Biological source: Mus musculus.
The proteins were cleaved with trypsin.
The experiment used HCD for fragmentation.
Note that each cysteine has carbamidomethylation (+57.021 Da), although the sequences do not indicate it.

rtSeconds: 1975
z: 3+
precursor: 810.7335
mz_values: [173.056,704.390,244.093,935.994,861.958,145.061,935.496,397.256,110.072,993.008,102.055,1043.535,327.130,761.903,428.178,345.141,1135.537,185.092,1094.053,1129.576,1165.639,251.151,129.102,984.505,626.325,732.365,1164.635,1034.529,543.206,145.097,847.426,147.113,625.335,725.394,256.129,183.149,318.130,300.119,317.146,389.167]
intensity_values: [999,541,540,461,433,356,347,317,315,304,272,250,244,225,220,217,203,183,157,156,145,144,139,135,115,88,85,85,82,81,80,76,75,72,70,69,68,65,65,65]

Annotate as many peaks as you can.
| m/z | ion |
|---|---|
| 173.056 | b(1) |
| 704.390 | y(13)(2+) |
| 244.093 | b(2) |
| 935.994 | y(17)(2+) isotope |
| 861.958 | y(16)(2+) |
| 145.061 | a(1) |
| 935.496 | y(17)(2+) |
| 397.256 | y(3) |
| 110.072 | imm. H |
| 993.008 | y(18)(2+) |
| 102.055 | imm. E |
| 1043.535 | y(19)(2+) |
| 327.130 | b(3)-18 |
| 761.903 | y(14)(2+) |
| 428.178 | b(4)-18 |
| 345.141 | b(3) |
| 1094.053 | y(20)(2+) |
| 1129.576 | y(21)(2+) |
| 251.151 | internal-HI |
| 129.102 | y(1)-18 |
| 626.325 | y(6) |
| 1164.635 | y(11) |
| 1034.529 | y(19)-18(2+) |
| 543.206 | b(5)-18 |
| 147.113 | y(1) |
| 725.394 | y(7) |
| 318.130 | internal-TTD |
| 300.119 | internal-TTD-18 |
| 317.146 | a(3) |
| 389.167 | internal-ATTD |

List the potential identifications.
(carb)-EATTDFTVDSRPLTQVGGDHIK
Estimated confidence: 0.90